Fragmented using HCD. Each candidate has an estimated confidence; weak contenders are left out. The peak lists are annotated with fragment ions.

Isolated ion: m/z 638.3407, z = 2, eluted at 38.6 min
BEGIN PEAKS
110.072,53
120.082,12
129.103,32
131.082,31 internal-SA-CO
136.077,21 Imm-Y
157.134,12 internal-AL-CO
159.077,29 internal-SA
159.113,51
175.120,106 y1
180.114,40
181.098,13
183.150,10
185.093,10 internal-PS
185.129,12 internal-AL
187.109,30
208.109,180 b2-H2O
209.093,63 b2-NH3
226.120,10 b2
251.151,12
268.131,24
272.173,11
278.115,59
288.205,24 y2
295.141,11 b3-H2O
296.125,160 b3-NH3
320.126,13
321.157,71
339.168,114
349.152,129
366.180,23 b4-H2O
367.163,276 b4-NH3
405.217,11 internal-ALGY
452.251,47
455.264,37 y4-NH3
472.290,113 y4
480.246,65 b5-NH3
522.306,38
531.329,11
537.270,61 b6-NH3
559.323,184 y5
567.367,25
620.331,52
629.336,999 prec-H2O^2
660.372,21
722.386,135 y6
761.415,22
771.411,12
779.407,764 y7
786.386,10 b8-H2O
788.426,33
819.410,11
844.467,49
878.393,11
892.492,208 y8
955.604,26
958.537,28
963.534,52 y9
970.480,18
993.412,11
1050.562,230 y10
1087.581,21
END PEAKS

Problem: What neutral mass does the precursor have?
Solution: The calculation (m/z − 1.00728) × 2 returns 1274.667 Da.

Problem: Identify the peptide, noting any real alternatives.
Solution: QPSALGYSPSLR
Probability: 0.99
Not ruled out: none

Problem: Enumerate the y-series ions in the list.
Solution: y1, y2, y4, y5, y6, y7, y8, y9 and y10.

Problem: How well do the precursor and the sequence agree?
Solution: Theory gives m/z 638.3382; the error is then +3.9 ppm.

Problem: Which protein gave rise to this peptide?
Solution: LLGL scribble cell polarity complex component 2 (LLGL2, Q6P1M3), residues 34 to 45.

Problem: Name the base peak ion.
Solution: Peak m/z 629.336 -> prec-H2O^2: the whole peptide after loss of water.